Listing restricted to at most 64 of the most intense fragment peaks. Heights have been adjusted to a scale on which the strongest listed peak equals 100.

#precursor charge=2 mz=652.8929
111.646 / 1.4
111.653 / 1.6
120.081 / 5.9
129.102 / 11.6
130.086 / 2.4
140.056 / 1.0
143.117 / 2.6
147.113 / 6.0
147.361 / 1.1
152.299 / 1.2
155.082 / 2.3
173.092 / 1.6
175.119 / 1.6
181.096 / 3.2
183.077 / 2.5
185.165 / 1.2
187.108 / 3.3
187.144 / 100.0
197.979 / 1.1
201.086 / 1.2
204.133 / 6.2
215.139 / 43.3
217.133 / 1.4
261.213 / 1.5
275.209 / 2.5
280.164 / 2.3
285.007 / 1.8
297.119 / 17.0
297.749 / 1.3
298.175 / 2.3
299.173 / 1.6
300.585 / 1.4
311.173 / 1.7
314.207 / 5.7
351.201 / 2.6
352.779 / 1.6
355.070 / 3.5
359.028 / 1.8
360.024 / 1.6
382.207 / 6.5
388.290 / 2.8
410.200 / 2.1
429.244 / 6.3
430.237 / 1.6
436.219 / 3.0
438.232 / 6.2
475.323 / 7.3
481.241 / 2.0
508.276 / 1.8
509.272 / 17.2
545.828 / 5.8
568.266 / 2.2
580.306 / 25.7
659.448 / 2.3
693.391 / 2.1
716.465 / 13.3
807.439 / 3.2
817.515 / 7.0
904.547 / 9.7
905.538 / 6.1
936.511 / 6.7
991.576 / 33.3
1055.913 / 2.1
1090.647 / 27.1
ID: TIVSSTGALSLKK [0.99]
PTMs: none
Chemical formula: C57H105N15O19
Calculated monoisotopic mass: 1303.7711 Da
Explained intensity: 62%
Bonds covered: 10 of 12
Protein match: Dihydrolipoyl dehydrogenase, mitochondrial (DLD, P09622)
Measured neutral mass: 1303.771 Da
Order not shown by the fragments: T1-I2, A8-L9
What each peak is: y1+ +K = 147.113 | y2+ +K = 275.209 | y3+ +L = 388.290 | y4+ +S = 475.323 | y6+ +AL = 659.448 | y7+ +G = 716.465 | y8+ +T = 817.515 | y9+ +S = 904.547 | y10+ +S = 991.576 | y11+ +V = 1090.647 | y11++ = 545.828 | b2+ +TI = 215.139 | b3+ +V = 314.207 | y1-H2O+ = 129.102 | y1-NH3+ = 130.086 | a2+ = 187.144 | int. VS = 187.108

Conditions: The origin of the sample is Homo sapiens. The peptide ions were fragmented by HCD.